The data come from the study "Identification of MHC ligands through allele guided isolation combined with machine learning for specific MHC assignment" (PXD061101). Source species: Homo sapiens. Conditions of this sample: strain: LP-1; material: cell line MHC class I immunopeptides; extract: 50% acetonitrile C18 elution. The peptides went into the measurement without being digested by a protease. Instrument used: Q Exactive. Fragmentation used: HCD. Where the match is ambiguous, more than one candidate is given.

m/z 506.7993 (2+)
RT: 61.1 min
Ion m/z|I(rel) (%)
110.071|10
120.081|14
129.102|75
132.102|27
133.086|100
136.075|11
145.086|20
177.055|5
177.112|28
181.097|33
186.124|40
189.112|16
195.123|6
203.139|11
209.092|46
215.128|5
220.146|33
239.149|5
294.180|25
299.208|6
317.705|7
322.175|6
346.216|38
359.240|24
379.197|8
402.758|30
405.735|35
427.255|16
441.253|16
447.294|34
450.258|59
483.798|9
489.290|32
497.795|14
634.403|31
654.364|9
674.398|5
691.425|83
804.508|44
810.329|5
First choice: [-17.0265]-QPLGKFRAL (0.99)
Calculated mass: 1011.5866 Da; Precursor error: -2.5 ppm; From protein: LanC-like protein 3 (LANCL3, Q6ZV70); Residues: 145-153; Protein's organism: Homo sapiens; Measured neutral mass: 1011.584 Da; Order not fixed by the main ion series: Q1-P2, K5-F6
Peaks accounted for: 132.102: y1; 203.139: y2; 359.240: y3; 634.403: y5; 317.705: y5(2+); 691.425: y6; 346.216: y6(2+); 804.508: y7; 402.758: y7(2+); 209.092: b2; 322.175: b3; 379.197: b4; 654.364: b6; 405.735: b7(2+); 441.253: b8(2+); 674.398: y6-NH3; 181.097: a2; 294.180: a3; 497.795: p-H2O(2+); 186.124: int(GK); 299.208: int(LGK); 489.290: int(GKFR); 120.081: F immonium